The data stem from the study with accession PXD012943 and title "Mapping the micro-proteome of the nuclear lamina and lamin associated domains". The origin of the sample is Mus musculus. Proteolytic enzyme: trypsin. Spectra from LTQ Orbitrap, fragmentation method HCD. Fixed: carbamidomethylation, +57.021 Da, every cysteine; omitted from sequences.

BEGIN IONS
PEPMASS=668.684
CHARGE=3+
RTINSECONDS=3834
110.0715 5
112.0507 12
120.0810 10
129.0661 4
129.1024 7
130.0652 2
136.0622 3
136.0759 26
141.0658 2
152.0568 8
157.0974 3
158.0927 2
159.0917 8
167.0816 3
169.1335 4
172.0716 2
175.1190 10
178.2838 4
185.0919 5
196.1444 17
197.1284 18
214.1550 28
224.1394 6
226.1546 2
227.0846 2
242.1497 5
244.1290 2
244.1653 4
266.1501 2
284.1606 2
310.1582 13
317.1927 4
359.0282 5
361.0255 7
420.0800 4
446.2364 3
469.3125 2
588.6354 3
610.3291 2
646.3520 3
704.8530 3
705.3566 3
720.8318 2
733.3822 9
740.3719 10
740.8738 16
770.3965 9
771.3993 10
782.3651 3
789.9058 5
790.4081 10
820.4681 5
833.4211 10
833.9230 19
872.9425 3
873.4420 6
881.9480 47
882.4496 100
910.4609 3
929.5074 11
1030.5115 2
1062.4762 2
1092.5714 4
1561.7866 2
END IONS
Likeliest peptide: QLPSVACRYPVSSIEAAR
Certainty: very high, 99%
Theoretical neutral mass: 2003.0258 Da | Explained intensity: 45% | Protein: Lamina-associated polypeptide 2, isoforms alpha/zeta (Tmpo, Q61033) | Protein positions: 511-528 | Stretches of unproven order: Q1-L2, C7-R8, P10-V11, S13-I14
Identified fragments:
- 175.1190: y1
- 317.1927: y3
- 446.2364: y4
- 646.3520: y6
- 733.3822: y7
- 929.5074: y9
- 1092.5714: y10
- 704.8530: y12++
- 740.3719: y13++
- 789.9058: y14++
- 833.4211: y15++
- 881.9480: y16++
- 242.1497: b2
- 158.0927: y1-NH3
- 1561.7866: y14-NH3
- 872.9425: y16-H2O++
- 873.4420: y16-NH3++
- 224.1394: b2-H2O
- 771.3993: b14-NH3++
- 214.1550: a2
- 266.1501: int. PSV-H2O
- 284.1606: int. PSV
- 136.0759: imm Y
- 705.3566: y12++ isotope
- 740.8738: y13++ isotope
- 833.9230: y15++ isotope